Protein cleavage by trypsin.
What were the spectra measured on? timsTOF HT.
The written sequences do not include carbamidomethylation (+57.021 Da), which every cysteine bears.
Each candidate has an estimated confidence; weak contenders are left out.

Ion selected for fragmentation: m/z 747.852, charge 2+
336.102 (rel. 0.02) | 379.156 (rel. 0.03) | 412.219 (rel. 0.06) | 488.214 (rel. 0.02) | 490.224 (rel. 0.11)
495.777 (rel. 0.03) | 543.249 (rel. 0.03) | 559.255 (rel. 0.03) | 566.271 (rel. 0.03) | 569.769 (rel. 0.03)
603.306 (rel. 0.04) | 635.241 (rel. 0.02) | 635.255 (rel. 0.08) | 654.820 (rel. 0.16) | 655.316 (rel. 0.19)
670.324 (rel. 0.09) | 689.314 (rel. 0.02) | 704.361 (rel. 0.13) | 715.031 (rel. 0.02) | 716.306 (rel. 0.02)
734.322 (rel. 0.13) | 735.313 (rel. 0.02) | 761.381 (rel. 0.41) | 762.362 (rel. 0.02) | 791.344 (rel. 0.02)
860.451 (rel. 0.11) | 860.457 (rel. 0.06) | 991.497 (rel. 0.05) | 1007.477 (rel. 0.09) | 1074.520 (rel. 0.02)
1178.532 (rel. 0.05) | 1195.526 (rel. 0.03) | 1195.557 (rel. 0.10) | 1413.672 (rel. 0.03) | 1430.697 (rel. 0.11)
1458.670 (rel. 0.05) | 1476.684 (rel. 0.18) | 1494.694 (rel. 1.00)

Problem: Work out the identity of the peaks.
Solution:
m/z 490.224: y4
m/z 603.306: y5
m/z 704.361: y6
m/z 761.381: y7
m/z 860.451: y8
m/z 1007.477: y9
m/z 569.769: y10^2+
m/z 1195.557: y11
m/z 654.820: y12^2+
m/z 488.214: b5
m/z 635.255: b6
m/z 734.322: b7
m/z 791.344: b8
m/z 1178.532: y11-NH3
m/z 670.324: b7-CH4SO
m/z 716.306: b7-H2O
m/z 1494.694: precursor

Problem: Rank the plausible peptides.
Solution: GELGMM[+15.9949]VGTLEEGR
Confidence: 85%
Other possibilities: GELGM[+15.9949]MVGTLEEGR (confidence 10%)